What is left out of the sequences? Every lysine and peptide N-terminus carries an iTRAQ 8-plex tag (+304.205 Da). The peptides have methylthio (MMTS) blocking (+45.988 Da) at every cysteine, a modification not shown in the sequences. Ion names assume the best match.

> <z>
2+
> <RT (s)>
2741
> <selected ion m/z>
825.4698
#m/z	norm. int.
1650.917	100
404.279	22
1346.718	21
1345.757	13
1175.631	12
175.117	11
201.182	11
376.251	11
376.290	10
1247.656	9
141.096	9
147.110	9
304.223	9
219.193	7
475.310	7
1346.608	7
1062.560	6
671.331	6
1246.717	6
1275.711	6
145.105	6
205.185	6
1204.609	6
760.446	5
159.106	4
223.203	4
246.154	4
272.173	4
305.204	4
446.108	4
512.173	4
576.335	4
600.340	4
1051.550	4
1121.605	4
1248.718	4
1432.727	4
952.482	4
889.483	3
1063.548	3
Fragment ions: 175.117 is y1 +R; 246.154 is y2 +A; 1062.560 is y10; 1175.631 is y11 +L; 404.279 is b1 +V; 475.310 is b2 +A; 1121.605 is b8; 376.290 is a1
Best candidate: VALSSETEVALAR
Conf.: 99%
Precursor error: -3.2 ppm
Matched intensity: 20%
Bonds covered: 6 of 12
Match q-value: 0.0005
Protein: Microtubule-associated protein 4 (MAP4, P27816)
Position in protein: 436-448
Order not fixed by the main ion series: S4-E8, V9-L11

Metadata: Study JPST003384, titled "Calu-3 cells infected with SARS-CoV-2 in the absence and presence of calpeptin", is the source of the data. Biological source: Homo sapiens. Sample conditions: strain: Calu-3; material: cells. Digest: trypsin. Data were collected on TripleTOF 5600.